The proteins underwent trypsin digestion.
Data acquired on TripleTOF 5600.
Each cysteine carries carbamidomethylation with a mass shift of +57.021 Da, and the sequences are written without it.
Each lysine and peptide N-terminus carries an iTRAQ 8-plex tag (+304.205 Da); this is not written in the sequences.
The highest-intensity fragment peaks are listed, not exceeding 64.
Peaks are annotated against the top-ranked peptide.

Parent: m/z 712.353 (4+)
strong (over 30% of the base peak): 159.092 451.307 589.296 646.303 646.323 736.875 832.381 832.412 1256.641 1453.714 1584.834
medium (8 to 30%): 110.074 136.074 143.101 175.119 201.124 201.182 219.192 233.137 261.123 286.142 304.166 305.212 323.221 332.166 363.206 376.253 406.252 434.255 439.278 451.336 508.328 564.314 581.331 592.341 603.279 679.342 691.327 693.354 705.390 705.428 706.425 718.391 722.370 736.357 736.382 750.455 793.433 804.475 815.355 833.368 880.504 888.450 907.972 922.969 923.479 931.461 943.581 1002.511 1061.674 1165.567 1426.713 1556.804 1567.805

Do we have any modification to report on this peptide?
No, there is none to report.

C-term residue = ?
R, that is, arginine.

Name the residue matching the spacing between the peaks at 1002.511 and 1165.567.
The interval measures 163.056 and matches tyrosine (Y), residue mass 163.063.

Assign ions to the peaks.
{"y1": 175.119, "y3": 363.206, "y5": 589.296, "y6": 646.323, "y7": 832.381, "y8": 931.461, "y9": 1002.511, "y10": 1165.567, "b1": 434.255, "b5": 804.475, "b7++": 564.314, "b8": 1256.641, "b10++": 736.382, "b11": 1584.834, "b13++": 922.969, "y5-H2O++": 286.142, "y7-NH3": 815.355, "y12-H2O++": 679.342, "y13-NH3++": 736.875, "b10-H2O": 1453.714, "b11-NH3": 1567.805, "PY internal": 261.123, "immonium H": 110.074, "immonium Y": 136.074, "immonium W": 159.092, "tag ion": 305.212, "b13++ isotope": 923.479}

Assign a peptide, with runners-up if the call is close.
ESALVWHETNIPYAVWGPESTR
Est. probability: 99%
Other candidates: none in contention

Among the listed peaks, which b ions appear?
b1, b5, b7, b8, b10, b11 and b13.